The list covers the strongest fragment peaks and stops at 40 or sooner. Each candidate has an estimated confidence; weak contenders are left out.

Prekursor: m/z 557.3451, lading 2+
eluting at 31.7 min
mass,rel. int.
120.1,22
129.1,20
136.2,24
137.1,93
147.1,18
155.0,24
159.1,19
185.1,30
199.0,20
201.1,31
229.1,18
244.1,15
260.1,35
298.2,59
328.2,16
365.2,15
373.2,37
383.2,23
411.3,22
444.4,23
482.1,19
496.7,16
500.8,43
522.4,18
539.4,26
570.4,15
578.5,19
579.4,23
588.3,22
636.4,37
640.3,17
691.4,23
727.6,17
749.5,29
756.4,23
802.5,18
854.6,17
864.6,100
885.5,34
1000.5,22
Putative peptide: LK(+8.01)DIGPEVVK(+8.01) - confident, 99%
Modified residues: a heavy SILAC label on K2 and a heavy SILAC label on K10 | Theoretical neutral mass: 1112.6776 Da | Precursor mass error: -1.8 ppm | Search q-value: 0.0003 | Protein: Peroxisomal multifunctional enzyme type 2 (HSD17B4, P51659) | Residues: 635-644
Fragment matches:
  137.1 y1-H2O
  155.0 y1
  365.2 b3
  482.1 y4
  500.8 y9^2
  579.4 y5
  636.4 y6
  749.5 y7
  864.6 y8
  1000.5 y9

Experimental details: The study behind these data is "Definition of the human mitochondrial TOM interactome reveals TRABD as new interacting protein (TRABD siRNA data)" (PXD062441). Sample source (organism): Homo sapiens. Conditions of this sample: strain: HEK293 Flp-In T-REx; material: whole cell lysate; medium: SILAC DMEM high glucose with 10% dialyzed FBS; time: 72 h after siRNA transfection; silac mix: TRABD siRNA versus non-targeting siRNA. Enzymatic digestion was performed using trypsin. These are HCD spectra acquired on Orbitrap Ascend. The fragment scans are low resolution (about ±0.5 m/z).